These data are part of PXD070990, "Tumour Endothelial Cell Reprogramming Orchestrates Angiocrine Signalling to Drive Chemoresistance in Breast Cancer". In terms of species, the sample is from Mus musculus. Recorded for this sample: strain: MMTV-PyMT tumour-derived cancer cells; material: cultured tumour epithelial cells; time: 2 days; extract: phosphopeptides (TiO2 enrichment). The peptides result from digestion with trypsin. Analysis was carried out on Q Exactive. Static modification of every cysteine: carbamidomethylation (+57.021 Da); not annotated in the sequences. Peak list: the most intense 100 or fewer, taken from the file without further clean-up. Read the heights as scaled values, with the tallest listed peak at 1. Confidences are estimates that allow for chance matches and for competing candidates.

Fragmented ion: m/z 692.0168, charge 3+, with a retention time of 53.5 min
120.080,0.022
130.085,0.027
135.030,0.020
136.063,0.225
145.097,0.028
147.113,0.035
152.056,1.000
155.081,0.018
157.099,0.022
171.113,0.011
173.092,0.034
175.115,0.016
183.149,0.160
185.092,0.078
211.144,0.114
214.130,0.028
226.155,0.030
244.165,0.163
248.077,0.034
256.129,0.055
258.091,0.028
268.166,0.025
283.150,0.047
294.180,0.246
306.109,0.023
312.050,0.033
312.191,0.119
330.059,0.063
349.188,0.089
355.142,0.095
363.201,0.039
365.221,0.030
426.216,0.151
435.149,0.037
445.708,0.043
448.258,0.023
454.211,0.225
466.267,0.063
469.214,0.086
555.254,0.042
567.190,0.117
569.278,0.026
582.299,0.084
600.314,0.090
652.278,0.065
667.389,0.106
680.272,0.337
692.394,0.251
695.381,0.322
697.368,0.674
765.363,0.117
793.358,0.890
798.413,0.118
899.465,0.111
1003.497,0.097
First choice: RGS[+79.9663]ADIIPLTATTPPCVPK
ID confidence: 99%
Next best: none
PTMs: phosphorylation on S3; Precursor error: -2.1 ppm; Bond coverage: 12 of 18; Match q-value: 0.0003; Protein: SH3 and PX domain-containing protein 2A (Sh3pxd2a, O89032); Residues: 810-828; Taxon: Mus musculus; Neutral mass: 2073.029 Da; Residues whose order the peaks leave open: R1-G2, S3-D5, T10-A11, P15-V17
Peak annotations:
mz,ion
793.358,b7
697.368,y6
680.272,b6
695.381,b7-H3PO4
294.180,internal PLT-H2O
454.211,internal PPCV
244.165,y2
183.149,internal IP-CO
312.191,internal PLT
798.413,y7
765.363,a7
567.190,b5
211.144,internal IP
899.465,y8
1003.497,b9
355.142,internal PPC
600.314,y5
349.188,y6++
469.214,b5-H3PO4
582.299,b6-H3PO4
652.278,a6
283.150,b3-H3PO4
445.708,b8++
147.113,y1
173.092,internal TA
226.155,y2-H2O
145.097,internal TA-CO
214.130,b2
258.091,internal PC
130.085,y1-NH3
155.081,internal TA-H2O